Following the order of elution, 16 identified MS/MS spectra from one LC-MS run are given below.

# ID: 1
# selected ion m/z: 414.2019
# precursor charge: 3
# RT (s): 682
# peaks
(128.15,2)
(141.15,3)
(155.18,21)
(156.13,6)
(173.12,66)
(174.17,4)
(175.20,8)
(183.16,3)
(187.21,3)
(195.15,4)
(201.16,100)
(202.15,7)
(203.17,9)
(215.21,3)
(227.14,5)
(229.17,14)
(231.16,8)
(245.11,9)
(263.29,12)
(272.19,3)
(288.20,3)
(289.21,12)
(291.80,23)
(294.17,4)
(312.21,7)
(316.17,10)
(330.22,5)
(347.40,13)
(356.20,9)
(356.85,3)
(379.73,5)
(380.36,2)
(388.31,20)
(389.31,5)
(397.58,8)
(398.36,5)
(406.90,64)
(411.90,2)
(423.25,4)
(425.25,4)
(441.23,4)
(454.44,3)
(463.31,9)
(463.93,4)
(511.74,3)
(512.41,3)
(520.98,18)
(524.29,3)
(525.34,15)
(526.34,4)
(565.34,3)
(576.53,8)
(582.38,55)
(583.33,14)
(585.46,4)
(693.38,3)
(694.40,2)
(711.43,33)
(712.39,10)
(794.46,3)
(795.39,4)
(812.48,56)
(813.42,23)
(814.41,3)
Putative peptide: AEDITEGHVNR - firm, 99%
Modifications: none
Intensity explained: 76%
Peak assignments:
173.12: a2
175.20: y1
183.16: b2-H2O
201.16: b2
263.29: y4++
288.20: a3
289.21: y2
291.80: y5++
316.17: b3
330.22: b6++
347.40: y6-H2O++
356.20: y6++
388.31: y3
389.31: y3 isotope
406.90: y7++
463.31: y8++
520.98: y9++
525.34: y4
526.34: y4 isotope
582.38: y5
583.33: y5 isotope
585.46: y10++
711.43: y6
712.39: y6 isotope
794.46: y7-H2O
812.48: y7
813.42: y7 isotope

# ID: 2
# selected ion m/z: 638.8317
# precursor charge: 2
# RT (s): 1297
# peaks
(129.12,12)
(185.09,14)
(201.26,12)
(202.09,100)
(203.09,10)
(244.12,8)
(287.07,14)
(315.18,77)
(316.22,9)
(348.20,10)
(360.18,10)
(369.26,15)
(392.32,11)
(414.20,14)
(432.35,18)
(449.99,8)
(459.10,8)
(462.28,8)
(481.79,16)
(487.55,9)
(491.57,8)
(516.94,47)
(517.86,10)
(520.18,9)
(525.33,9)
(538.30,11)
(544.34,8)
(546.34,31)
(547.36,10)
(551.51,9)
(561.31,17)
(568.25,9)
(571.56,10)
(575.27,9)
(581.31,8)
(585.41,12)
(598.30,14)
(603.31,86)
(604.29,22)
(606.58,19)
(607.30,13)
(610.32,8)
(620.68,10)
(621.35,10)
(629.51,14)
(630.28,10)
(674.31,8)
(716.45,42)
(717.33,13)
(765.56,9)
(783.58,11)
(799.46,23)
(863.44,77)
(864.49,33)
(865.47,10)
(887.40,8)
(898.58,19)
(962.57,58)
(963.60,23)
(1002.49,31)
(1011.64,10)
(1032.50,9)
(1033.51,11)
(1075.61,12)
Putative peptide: SNIVM[Oxidation]LGPTGSGK - firm, 99%
Modifications: oxidation on M5
Intensity explained: 57%
Peak assignments:
129.12: y1-H2O
185.09: b2-NH3
202.09: b2
315.18: b3
348.20: y4
414.20: b4
481.79: y10++
538.30: y11++
544.34: b5-NH3
546.34: y6
547.36: y6 isotope
561.31: b5
603.31: y7
604.29: y7 isotope
674.31: b6
716.45: y8
717.33: y8 isotope
863.44: y9
864.49: y9 isotope
962.57: y10
963.60: y10 isotope
1075.61: y11

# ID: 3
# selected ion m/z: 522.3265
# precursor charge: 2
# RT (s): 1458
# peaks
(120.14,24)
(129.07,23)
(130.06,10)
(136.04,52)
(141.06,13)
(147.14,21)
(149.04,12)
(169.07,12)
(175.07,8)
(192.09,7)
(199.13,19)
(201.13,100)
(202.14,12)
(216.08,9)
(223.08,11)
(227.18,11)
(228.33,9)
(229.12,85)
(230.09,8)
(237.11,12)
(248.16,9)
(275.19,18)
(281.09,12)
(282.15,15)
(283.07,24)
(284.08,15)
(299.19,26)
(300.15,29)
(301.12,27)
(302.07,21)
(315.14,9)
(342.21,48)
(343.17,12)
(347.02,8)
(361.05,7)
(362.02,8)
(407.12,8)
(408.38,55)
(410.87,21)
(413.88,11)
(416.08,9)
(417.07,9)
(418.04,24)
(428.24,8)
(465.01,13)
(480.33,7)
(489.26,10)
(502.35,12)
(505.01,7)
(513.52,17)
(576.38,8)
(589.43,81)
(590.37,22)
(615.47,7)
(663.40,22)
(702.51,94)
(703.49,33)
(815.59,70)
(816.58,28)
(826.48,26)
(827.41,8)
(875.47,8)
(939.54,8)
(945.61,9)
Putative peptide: DLLISNIKK - firm, 99%
Modifications: none
Intensity explained: 51%
Peak assignments:
147.14: y1
201.13: a2
229.12: b2
275.19: y2
342.21: b3
408.38: y7++
465.01: y8++
502.35: y4
513.52: parent-H2O++
589.43: y5
590.37: y5 isotope
702.51: y6
703.49: y6 isotope
815.59: y7
816.58: y7 isotope

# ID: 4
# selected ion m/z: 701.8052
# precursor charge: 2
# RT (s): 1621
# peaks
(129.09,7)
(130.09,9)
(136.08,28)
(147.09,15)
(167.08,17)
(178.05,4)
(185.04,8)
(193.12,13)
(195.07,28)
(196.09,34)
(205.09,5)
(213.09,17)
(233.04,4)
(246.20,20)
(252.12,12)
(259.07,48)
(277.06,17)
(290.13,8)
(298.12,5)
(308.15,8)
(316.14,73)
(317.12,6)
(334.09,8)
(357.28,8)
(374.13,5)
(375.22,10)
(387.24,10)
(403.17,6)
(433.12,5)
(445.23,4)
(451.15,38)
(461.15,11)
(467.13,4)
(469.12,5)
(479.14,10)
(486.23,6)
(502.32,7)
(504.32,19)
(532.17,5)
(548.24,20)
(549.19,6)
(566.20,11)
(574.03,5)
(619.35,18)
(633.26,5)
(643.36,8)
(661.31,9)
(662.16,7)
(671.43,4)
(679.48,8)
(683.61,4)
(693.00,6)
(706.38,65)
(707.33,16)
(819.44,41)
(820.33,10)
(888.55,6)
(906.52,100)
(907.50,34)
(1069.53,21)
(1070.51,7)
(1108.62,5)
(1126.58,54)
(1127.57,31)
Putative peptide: EM[Oxidation]GYSLSDEEVK - firm, 99%
Modifications: oxidation on M2
Intensity explained: 67%
Peak assignments:
129.09: y1-H2O
130.09: y1-NH3
136.08: imm. Y
147.09: y1
246.20: y2
259.07: b2-H2O
277.06: b2
316.14: b3-H2O
334.09: b3
357.28: y3-H2O
375.22: y3
469.12: a4
479.14: b4-H2O
486.23: y4-H2O
504.32: y4
566.20: b5-H2O
619.35: y5
693.00: parent-H2O++
706.38: y6
707.33: y6 isotope
819.44: y7
820.33: y7 isotope
888.55: y8-H2O
906.52: y8
907.50: y8 isotope
1069.53: y9
1070.51: y9 isotope
1108.62: y10-H2O
1126.58: y10
1127.57: y10 isotope

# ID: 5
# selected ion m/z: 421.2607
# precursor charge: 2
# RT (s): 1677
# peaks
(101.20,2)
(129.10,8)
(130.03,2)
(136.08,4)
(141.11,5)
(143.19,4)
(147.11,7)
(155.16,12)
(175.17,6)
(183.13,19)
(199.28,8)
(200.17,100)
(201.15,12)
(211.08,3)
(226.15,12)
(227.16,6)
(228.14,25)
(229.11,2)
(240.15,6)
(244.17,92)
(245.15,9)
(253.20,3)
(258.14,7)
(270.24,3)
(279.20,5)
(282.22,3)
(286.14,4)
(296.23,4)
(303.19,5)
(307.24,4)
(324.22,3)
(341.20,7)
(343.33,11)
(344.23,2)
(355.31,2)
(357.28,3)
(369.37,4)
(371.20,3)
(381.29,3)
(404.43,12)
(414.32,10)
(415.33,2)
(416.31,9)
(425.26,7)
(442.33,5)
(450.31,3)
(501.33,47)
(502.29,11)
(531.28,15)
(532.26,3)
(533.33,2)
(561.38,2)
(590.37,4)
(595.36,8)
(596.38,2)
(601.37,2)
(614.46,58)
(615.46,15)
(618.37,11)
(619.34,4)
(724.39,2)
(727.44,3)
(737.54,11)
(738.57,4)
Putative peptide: NLISGLPK - firm, 99%
Modifications: none
Intensity explained: 60%
Peak assignments:
129.10: y1-H2O
147.11: y1
200.17: a2
211.08: b2-NH3
226.15: y2-H2O
228.14: b2
244.17: y2
324.22: b3-NH3
341.20: b3
357.28: y3
414.32: y4
415.33: y4 isotope
501.33: y5
502.29: y5 isotope
614.46: y6
615.46: y6 isotope
727.44: y7

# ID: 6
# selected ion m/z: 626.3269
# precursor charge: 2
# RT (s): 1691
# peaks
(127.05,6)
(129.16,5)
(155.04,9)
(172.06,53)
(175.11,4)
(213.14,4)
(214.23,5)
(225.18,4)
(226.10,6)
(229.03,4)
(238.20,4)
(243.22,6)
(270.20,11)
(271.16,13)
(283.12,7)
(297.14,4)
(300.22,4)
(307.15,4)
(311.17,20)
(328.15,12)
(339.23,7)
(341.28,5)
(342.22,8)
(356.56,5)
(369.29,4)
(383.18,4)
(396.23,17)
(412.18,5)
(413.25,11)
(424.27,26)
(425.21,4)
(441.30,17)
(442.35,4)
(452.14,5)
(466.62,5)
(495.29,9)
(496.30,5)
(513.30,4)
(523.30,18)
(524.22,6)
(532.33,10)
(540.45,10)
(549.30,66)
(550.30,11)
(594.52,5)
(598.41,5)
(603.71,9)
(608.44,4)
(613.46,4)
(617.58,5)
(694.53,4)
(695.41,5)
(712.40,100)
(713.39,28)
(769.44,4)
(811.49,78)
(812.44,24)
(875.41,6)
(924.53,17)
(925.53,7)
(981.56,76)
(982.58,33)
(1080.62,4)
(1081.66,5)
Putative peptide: GNVGLVYPYNR - firm, 99%
Modifications: none
Intensity explained: 78%
Peak assignments:
155.04: b2-NH3
172.06: b2
175.11: y1
243.22: a3
271.16: b3
300.22: a4
311.17: b4-NH3
328.15: b4
413.25: a5
424.27: b5-NH3
425.21: b5-NH3 isotope
441.30: b5
442.35: b5 isotope
452.14: y3
523.30: b6-NH3
524.22: b6-NH3 isotope
532.33: y4-NH3
540.45: b6
549.30: y4
550.30: y4 isotope
695.41: y5-NH3
712.40: y5
713.39: y5 isotope
811.49: y6
812.44: y6 isotope
924.53: y7
925.53: y7 isotope
981.56: y8
982.58: y8 isotope
1080.62: y9

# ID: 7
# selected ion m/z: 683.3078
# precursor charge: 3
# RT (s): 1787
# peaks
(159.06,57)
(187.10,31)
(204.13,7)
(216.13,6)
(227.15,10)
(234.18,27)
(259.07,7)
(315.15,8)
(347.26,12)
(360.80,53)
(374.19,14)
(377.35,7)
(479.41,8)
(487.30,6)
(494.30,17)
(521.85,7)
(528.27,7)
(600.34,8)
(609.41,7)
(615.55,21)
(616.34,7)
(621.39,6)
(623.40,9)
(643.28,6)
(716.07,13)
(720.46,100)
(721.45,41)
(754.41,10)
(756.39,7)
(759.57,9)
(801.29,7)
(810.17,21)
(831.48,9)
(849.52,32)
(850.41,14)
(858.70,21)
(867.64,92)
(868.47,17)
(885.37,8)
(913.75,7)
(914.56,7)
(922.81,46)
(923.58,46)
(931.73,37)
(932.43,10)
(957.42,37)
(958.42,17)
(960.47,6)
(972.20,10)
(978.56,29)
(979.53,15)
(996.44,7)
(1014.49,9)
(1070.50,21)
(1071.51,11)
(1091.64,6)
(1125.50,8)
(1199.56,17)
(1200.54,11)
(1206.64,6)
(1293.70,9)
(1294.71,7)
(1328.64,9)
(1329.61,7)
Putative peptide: DAQDTSHSDIEEPEFISK - firm, 99%
Modifications: none
Intensity explained: 71%
Peak assignments:
159.06: a2
187.10: b2
234.18: y2
315.15: b3
347.26: y3
360.80: y6++
479.41: b9++
494.30: y4
600.34: b11++ or b6-H2O
621.39: y16+++
623.40: y5
716.07: y12++
720.46: y6
721.45: y6 isotope
759.57: y13++
810.17: y14++
831.48: y7-H2O
849.52: y7
850.41: y7 isotope
867.64: y15++
931.73: y16++
957.42: b9
958.42: b9 isotope
960.47: y8-H2O
978.56: y8
979.53: y8 isotope
1070.50: b10
1071.51: b10 isotope
1091.64: y9
1199.56: b11
1200.54: b11 isotope
1206.64: y10
1293.70: y11
1294.71: y11 isotope
1328.64: b12
1329.61: b12 isotope

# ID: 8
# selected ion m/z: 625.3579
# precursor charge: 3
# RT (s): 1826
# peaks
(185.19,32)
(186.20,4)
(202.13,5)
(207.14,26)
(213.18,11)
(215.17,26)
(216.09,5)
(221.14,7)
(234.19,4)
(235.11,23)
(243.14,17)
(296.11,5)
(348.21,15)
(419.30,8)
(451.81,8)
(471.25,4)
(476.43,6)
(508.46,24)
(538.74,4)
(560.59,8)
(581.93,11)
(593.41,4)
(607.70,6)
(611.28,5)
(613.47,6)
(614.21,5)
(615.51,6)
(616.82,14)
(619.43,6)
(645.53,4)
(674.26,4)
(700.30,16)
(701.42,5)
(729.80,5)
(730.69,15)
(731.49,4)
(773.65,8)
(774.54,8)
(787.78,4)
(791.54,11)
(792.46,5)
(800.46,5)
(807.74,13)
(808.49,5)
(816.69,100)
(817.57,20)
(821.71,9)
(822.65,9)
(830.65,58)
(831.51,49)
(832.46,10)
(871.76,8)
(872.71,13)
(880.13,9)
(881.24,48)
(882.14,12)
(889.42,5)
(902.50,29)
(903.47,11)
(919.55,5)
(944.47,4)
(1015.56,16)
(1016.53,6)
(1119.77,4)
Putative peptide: LEGDNLLTVKGTKGTLSK - firm, 99%
Modifications: none
Intensity explained: 36%
Peak assignments:
215.17: a2
234.19: y2
243.14: b2
560.59: y11++
616.82: y12++
730.69: y14++
774.54: y8-NH3
791.54: y8
792.46: y8 isotope
816.69: y16++
881.24: y17++
902.50: y9-NH3
903.47: y9-NH3 isotope
919.55: y9
1119.77: y11

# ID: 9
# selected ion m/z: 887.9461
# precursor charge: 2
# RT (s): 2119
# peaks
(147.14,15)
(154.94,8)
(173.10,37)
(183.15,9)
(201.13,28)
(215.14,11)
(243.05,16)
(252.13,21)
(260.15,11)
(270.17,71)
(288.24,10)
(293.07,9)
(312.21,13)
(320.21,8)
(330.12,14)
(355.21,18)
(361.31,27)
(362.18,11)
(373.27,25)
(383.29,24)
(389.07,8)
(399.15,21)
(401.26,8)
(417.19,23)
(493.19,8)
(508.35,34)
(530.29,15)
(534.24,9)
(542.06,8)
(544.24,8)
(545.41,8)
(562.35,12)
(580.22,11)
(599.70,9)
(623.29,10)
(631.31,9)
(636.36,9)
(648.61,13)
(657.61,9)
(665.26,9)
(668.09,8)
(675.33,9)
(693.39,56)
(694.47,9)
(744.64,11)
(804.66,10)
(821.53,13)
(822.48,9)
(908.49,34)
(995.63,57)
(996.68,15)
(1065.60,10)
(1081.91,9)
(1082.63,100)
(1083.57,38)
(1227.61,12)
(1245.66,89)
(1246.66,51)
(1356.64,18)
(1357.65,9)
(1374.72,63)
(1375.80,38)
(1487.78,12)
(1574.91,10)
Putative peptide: ISSIEYSSSQGQFTLK - firm, 99%
Modifications: none
Intensity explained: 74%
Peak assignments:
147.14: y1
173.10: a2
183.15: b2-H2O
201.13: b2
260.15: y2 or a3
270.17: b3-H2O
288.24: b3
361.31: y3
373.27: a4
383.29: b4-H2O
401.26: b4
508.35: y4
530.29: b5
542.06: y10++
623.29: y11++
636.36: y5
675.33: b6-H2O
693.39: y6 or b6
744.64: y13++
821.53: y7
908.49: y8
995.63: y9
996.68: y9 isotope
1065.60: y10-NH3 or b10-NH3
1082.63: y10
1083.57: y10 isotope
1227.61: y11-H2O
1245.66: y11
1246.66: y11 isotope
1356.64: y12-H2O
1374.72: y12
1375.80: y12 isotope
1487.78: y13
1574.91: y14

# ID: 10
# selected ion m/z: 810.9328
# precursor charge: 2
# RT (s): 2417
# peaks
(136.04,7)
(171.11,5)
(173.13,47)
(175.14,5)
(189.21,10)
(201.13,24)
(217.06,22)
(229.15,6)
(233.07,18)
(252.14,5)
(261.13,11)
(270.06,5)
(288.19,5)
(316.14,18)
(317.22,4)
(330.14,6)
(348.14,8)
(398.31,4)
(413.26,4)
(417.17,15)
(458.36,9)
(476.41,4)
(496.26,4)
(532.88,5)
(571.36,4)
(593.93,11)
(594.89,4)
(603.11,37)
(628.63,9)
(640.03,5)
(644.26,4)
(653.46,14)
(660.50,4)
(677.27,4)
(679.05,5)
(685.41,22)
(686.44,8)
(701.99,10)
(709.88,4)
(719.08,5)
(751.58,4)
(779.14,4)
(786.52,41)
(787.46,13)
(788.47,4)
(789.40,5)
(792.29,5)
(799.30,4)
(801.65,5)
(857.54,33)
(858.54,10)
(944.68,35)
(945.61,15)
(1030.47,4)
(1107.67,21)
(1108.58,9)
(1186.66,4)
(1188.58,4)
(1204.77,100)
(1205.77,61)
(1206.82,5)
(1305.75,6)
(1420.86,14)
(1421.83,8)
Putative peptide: SIDTPYSATGGIAVLR - firm, 99%
Modifications: none
Intensity explained: 75%
Peak assignments:
136.04: imm. Y
173.13: a2
175.14: y1
201.13: b2
316.14: b3
417.17: b4
458.36: y4
496.26: b5-H2O
571.36: y5
593.93: y12-H2O++
603.11: y12++
628.63: y6
653.46: y13++
677.27: b6
685.41: y7
686.44: y7 isotope
701.99: y14-H2O++
786.52: y8
787.46: y8 isotope
857.54: y9
858.54: y9 isotope
944.68: y10
945.61: y10 isotope
1107.67: y11
1108.58: y11 isotope
1186.66: y12-H2O
1204.77: y12
1205.77: y12 isotope
1420.86: y14
1421.83: y14 isotope

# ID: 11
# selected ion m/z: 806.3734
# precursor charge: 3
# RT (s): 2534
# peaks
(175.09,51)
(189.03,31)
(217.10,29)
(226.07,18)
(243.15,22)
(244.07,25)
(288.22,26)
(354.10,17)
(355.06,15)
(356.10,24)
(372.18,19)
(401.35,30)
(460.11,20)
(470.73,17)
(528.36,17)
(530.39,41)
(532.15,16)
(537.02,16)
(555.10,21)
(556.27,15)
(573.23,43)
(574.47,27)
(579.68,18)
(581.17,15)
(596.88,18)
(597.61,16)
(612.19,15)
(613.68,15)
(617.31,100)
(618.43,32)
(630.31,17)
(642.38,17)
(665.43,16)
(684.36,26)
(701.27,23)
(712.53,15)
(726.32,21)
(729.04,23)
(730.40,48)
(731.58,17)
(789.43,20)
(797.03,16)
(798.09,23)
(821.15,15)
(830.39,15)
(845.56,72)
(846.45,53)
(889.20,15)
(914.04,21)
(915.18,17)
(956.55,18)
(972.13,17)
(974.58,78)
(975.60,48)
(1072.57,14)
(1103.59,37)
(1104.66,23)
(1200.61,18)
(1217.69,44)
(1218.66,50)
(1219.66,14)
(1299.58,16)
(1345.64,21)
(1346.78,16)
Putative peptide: SEENLQENQQNEEDLSEILR - firm, 99%
Modifications: none
Intensity explained: 56%
Peak assignments:
175.09: y1
189.03: a2
217.10: b2
288.22: y2
401.35: y3
460.11: b4
530.39: y4
573.23: b5
617.31: y5
618.43: y5 isotope
684.36: b6-NH3
701.27: b6
730.40: y6
731.58: y6 isotope
830.39: b7
845.56: y7
914.04: y15-H2O++
956.55: y8-H2O
974.58: y8
975.60: y8 isotope
1072.57: b9
1103.59: y9
1104.66: y9 isotope
1200.61: b10 or y10-NH3
1217.69: y10
1345.64: y11
1346.78: y11 isotope

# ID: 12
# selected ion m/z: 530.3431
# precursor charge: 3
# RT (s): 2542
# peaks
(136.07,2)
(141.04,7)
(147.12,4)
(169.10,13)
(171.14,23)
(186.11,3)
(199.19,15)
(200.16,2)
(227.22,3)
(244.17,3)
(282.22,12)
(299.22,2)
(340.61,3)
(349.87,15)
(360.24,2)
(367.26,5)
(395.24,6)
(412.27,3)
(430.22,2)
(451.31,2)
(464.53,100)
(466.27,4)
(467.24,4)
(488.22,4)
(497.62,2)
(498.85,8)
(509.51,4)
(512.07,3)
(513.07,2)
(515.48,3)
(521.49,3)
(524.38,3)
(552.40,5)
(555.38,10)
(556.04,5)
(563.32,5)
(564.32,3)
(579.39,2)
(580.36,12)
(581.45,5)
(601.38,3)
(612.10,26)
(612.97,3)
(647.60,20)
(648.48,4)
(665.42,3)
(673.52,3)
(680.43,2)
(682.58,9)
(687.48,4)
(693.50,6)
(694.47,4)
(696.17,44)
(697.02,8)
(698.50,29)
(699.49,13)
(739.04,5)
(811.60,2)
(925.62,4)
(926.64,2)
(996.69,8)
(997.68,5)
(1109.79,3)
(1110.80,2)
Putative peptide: VVPALIANIPIKNVK - firm, 99%
Modifications: none
Intensity explained: 66%
Peak assignments:
147.12: y1
171.14: a2
199.19: b2
349.87: y6++
360.24: y3
367.26: b4
464.53: y13+++
488.22: y4
498.85: y9++
555.38: y10++
601.38: y5
612.10: y11++
647.60: y12++
696.17: y13++
698.50: y6
699.49: y6 isotope
811.60: y7
925.62: y8
926.64: y8 isotope
996.69: y9
997.68: y9 isotope
1109.79: y10
1110.80: y10 isotope

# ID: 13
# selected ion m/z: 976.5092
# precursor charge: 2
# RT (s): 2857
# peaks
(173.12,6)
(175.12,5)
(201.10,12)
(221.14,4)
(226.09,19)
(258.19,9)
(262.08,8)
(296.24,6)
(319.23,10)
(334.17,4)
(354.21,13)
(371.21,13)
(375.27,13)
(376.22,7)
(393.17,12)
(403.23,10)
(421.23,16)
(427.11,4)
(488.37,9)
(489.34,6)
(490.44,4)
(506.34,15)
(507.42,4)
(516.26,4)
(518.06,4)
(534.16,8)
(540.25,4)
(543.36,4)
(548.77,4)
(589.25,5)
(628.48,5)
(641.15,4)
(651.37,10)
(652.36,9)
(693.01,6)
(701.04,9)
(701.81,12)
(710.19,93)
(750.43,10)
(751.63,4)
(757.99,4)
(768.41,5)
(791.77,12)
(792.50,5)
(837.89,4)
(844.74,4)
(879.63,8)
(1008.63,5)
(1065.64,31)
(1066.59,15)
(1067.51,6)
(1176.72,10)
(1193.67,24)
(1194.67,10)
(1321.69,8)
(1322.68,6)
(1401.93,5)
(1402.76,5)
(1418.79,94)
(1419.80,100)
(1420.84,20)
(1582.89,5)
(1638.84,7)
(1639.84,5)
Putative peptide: ISLGYPQQGEEVYILSR - firm, 99%
Modifications: none
Intensity explained: 70%
Peak assignments:
173.12: a2
175.12: y1
201.10: b2
262.08: y2
296.24: b3-H2O
354.21: b4-NH3
371.21: b4
375.27: y3
488.37: y4
506.34: a5
516.26: b5-H2O
534.16: b5
651.37: y5
701.04: y12-H2O++
710.19: y12++
750.43: y6
751.63: y6 isotope
791.77: y13++
879.63: y7
1008.63: y8
1065.64: y9
1066.59: y9 isotope
1193.67: y10
1194.67: y10 isotope
1321.69: y11
1322.68: y11 isotope
1418.79: y12
1419.80: y12 isotope
1638.84: y14
1639.84: y14 isotope

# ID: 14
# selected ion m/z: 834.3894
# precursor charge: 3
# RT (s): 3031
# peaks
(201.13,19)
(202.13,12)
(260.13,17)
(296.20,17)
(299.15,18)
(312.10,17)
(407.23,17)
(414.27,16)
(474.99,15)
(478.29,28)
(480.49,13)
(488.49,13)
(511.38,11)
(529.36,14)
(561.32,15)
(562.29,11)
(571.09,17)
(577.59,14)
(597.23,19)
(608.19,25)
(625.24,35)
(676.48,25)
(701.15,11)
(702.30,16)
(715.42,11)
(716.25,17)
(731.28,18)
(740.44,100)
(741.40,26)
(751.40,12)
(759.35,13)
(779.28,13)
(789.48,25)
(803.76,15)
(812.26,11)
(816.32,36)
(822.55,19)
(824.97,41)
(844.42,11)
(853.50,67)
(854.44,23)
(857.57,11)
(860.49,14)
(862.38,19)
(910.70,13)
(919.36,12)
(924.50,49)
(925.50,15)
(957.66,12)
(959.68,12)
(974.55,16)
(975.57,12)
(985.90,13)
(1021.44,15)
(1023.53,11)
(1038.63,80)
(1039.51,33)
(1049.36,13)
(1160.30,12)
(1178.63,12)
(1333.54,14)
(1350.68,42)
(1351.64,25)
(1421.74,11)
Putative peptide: ISLTNSDMNSDGDINALDFAM[Oxidation]LK - firm, 99%
Modifications: oxidation on M21
Intensity explained: 57%
Peak assignments:
201.13: b2
260.13: y2
296.20: b3-H2O
407.23: y3
478.29: y4
529.36: b5
625.24: y5
731.28: b7
740.44: y6
741.40: y6 isotope
789.48: b15++
816.32: b16-H2O++
824.97: b16++
844.42: b8-H2O
853.50: y7
854.44: y7 isotope
862.38: b8
924.50: y8
925.50: y8 isotope
1038.63: y9
1039.51: y9 isotope
1333.54: b13-NH3
1350.68: b13
1351.64: b13 isotope

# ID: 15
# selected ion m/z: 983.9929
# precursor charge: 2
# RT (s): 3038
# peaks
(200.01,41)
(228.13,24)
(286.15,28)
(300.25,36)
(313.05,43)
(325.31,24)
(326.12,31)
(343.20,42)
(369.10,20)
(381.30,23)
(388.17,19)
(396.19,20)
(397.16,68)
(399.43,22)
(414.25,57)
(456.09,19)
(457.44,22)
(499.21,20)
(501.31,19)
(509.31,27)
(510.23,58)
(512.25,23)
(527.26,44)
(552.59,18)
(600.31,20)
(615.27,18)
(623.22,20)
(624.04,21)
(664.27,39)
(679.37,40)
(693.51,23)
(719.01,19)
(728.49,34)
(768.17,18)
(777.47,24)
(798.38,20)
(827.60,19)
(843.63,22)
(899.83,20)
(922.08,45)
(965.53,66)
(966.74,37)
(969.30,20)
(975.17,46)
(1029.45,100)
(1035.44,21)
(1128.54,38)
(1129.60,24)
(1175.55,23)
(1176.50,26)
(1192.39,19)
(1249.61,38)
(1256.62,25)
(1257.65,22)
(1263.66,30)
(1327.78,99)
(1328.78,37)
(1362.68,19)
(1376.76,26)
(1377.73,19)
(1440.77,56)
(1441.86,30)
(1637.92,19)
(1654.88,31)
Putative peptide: QVDAILAQVGEDYISM[Oxidation]AK - firm, 99%
Modifications: oxidation on M16
Intensity explained: 49%
Peak assignments:
228.13: b2
325.31: b3-H2O
326.12: b3-NH3
343.20: b3
396.19: b4-H2O
397.16: b4-NH3
414.25: b4
509.31: b5-H2O
510.23: b5-NH3
527.26: b5
664.27: y12++
693.51: b7-H2O
728.49: y6
777.47: y14++
975.17: parent-H2O++
1029.45: y9
1128.54: y10
1129.60: y10 isotope
1256.62: y11
1257.65: y11 isotope
1327.78: y12
1328.78: y12 isotope
1440.77: y13
1441.86: y13 isotope

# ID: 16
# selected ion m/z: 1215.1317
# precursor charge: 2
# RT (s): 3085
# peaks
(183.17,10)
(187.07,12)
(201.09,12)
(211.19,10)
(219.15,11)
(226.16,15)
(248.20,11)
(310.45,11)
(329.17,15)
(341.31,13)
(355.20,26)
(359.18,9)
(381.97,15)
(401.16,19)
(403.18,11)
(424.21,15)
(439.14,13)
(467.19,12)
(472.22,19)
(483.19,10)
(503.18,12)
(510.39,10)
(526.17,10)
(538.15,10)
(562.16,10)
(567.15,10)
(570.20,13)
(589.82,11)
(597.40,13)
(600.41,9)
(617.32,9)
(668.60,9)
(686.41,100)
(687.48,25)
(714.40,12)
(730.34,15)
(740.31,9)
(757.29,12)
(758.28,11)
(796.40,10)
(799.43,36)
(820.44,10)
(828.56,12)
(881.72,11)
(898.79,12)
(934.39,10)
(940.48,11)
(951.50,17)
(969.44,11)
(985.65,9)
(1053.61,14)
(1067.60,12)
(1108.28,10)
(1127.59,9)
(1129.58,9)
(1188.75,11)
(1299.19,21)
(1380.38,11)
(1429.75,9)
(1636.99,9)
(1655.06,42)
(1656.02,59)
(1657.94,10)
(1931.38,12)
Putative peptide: GNNDVAGFPQELTTSVIPLVETK - good, 90%
Modifications: none
Intensity explained: 35%
Peak assignments:
248.20: y2
359.18: y3-H2O
401.16: b4
472.22: a5
483.19: b5-NH3
600.41: a7
686.41: y6
687.48: y6 isotope
757.29: b8-H2O
799.43: y7
898.79: y8
985.65: y9
1129.58: b11
1429.75: y13
1636.99: y15-H2O
1655.06: y15

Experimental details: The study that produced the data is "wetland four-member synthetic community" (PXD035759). Experimental condition: organism: Ruminiclostridium cellulolyticum + Desulfovibrio vulgaris + Methanospirillum hungatei + Methanosaeta concilii; strain: H10 + Hildenborough + JF-1 + GP6; material: cells (quad-culture cell pellet); medium: modified VM medium with 10 g/L cellulose. Digestion of the proteins employed trypsin. MS/MS on LTQ Orbitrap Elite, fragmentation by HCD. Fragments were measured at unit resolution, so match them within 0.5 m/z.